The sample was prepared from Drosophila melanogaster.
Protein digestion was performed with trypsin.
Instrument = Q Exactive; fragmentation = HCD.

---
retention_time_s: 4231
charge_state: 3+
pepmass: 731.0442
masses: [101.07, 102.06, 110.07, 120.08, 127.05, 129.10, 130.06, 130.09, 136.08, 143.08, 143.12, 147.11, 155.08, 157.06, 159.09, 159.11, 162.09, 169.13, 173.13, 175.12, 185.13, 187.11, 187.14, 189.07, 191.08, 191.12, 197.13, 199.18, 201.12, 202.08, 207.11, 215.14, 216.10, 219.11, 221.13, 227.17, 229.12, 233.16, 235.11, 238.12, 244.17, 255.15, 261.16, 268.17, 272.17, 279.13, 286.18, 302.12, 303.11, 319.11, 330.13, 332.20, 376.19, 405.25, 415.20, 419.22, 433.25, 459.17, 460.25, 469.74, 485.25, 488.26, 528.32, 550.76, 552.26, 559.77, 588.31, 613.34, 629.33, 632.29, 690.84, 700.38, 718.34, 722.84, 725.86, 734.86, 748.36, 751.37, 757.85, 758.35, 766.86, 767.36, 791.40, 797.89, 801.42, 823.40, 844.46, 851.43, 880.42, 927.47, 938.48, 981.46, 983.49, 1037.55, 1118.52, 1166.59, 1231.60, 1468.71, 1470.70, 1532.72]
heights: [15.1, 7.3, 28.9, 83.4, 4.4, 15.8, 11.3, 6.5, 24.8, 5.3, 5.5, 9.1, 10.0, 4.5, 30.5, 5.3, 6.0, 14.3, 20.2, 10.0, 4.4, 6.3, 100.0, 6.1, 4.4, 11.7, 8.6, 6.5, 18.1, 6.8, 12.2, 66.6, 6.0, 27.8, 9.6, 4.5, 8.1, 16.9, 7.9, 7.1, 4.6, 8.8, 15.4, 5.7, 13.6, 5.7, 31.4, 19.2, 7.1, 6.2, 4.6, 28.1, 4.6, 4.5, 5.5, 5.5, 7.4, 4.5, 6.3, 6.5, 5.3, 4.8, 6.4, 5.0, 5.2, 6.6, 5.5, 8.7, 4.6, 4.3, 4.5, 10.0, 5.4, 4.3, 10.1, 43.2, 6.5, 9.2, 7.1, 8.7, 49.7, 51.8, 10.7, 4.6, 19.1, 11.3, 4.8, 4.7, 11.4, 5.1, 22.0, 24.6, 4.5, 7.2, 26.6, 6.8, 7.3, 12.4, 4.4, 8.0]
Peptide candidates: {"TLAFLLPGM(+15.99)IHTEYQSTPR": "99%"}
Modifications: oxidation on M9
Calculated mass: 2190.1143 Da
Intensity explained: 68%
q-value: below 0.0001
From protein: RNA helicase (Dmel\CG7878, Q7K4L8)
Observed mass: 2190.111 Da
Residues the ladder does not order: T1-L2, G8-M9, S16-T17
Marked peaks: {"187.14": "a2", "120.08": "imm. F", "215.14": "b2", "767.36": "y13^2 13C", "766.86": "y13^2", "734.86": "y13-64^2", "286.18": "b3", "110.07": "imm. H", "332.20": "int. LAF", "219.11": "int. AF", "1118.52": "y9", "136.08": "imm. Y", "981.46": "y8", "302.12": "int. PGM(+15.99)", "233.16": "int. FL-28", "261.16": "int. FL", "101.07": "imm. Q", "272.17": "y2", "1468.71": "y13-64", "191.12": "int. AF-28", "880.42": "y7", "823.40": "y14^2", "791.40": "y14-64^2", "175.12": "y1", "155.08": "int. PG", "751.37": "y6", "255.15": "y2-17", "758.35": "y13-17^2", "197.13": "b2-18", "1532.72": "y13", "433.25": "b4", "1231.60": "y10", "102.06": "imm. E", "757.85": "y13-18^2", "559.77": "y9^2", "199.18": "int. LL-28", "528.32": "b5-18", "460.25": "y4", "216.10": "int. QS", "268.17": "b3-18", "588.31": "y5", "415.20": "int. LPGM(+15.99)", "718.34": "y12^2", "552.26": "int. PGM(+15.99)IH", "550.76": "y9-18^2", "376.19": "y6^2", "227.17": "int. LL", "405.25": "a4", "185.13": "int. LA"}